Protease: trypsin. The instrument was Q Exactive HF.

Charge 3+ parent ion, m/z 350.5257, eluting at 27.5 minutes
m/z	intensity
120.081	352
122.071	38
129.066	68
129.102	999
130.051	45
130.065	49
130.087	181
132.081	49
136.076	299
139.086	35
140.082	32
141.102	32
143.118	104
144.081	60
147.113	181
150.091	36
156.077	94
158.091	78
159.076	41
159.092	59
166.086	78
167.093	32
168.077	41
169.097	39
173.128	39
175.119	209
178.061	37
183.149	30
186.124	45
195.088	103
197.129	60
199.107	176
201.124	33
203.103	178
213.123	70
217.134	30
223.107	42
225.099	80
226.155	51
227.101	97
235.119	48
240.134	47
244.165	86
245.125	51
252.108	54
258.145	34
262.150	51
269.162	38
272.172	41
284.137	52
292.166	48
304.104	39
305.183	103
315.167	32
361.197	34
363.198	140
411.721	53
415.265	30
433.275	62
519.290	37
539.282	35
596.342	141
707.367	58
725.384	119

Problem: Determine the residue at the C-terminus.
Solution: Lysine, i.e. K.

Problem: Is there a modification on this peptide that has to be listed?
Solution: Negative.

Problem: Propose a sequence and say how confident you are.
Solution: GGIPEYKGTK (confidence 99%)

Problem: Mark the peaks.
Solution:
129.10	y1-H2O+
130.09	y1-NH3+
136.08	immonium Y
147.11	y1+
305.18	y3+
363.20	y6++
411.72	y7++
415.27	y4-H2O+
433.28	y4+
596.34	y5+
707.37	y6-H2O+
725.38	y6+